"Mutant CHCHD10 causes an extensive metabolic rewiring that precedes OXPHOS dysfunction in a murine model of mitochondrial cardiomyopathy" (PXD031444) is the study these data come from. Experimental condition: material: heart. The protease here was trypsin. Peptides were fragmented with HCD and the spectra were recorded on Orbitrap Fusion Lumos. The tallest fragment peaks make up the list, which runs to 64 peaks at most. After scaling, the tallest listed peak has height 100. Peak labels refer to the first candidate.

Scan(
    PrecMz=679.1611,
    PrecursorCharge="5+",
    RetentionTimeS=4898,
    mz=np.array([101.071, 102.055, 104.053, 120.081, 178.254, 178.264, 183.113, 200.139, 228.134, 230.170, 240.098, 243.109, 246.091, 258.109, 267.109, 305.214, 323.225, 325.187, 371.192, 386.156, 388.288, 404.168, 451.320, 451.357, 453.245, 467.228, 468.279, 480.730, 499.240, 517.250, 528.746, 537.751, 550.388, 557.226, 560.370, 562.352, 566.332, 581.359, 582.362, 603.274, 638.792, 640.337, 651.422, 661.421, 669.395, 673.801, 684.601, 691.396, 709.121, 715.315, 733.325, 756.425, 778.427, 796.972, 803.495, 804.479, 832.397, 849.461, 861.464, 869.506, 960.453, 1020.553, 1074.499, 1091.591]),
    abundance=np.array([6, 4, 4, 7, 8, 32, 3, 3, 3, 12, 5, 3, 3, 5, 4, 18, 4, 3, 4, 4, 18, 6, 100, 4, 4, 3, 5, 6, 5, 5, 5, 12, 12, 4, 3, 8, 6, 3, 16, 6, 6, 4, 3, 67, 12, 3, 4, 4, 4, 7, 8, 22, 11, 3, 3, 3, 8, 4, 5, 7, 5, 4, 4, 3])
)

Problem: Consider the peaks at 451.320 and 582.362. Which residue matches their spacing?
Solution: A difference of 131.042 is observed; it matches methionine (M), residue mass 131.040.

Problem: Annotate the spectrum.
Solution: 451.320 -> y1 +K[TMTpro] | 582.362 -> y2 +M | 669.395 -> y3 +S | 756.425 -> y4 +S | 869.506 -> y5 +L | 267.109 -> b2 +EH | 404.168 -> b3 +H | 517.250 -> b4 +L | 733.325 -> b6 +SE | 832.397 -> b7 +V | 960.453 -> b8 +Q | 480.730 -> b8^2+ | 1074.499 -> b9 +N | 537.751 -> b9^2+ | 603.274 -> b10^2+ +M | 638.792 -> b11^2+ +A | 386.156 -> b3-H2O | 499.240 -> b4-H2O | 715.315 -> b6-H2O | 528.746 -> b9-H2O^2+ | 673.801 -> b12-NH3^2+ | 102.055 -> a1 | 200.139 -> VQ-CO internal | 228.134 -> VQ internal | 240.098 -> EQ-H2O internal | 243.109 -> QN internal | 246.091 -> NM internal | 258.109 -> EQ internal | 371.192 -> LEQ internal | 467.228 -> HLSE internal | 562.352 -> EK[TMTpro] internal | 691.396 -> EEK[TMTpro] internal | 778.427 -> SEEK[TMTpro] internal | 803.495 -> K[TMTpro]LEQ internal | 804.479 -> EEK[TMTpro]L internal | 101.071 -> Q immonium | 104.053 -> M immonium | 305.214 -> tag ion

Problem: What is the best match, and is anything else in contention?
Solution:
- EHHLSEVQNMASEEK[TMTpro]LEQVLSSMK[TMTpro] [highly likely, 90%]

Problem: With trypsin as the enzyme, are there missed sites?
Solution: 1; cleavage was missed after K15.

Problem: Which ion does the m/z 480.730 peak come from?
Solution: m/z 480.730 is due to b8^2+, that is, the first 8 residues (EHHLSEVQ), charge 2+.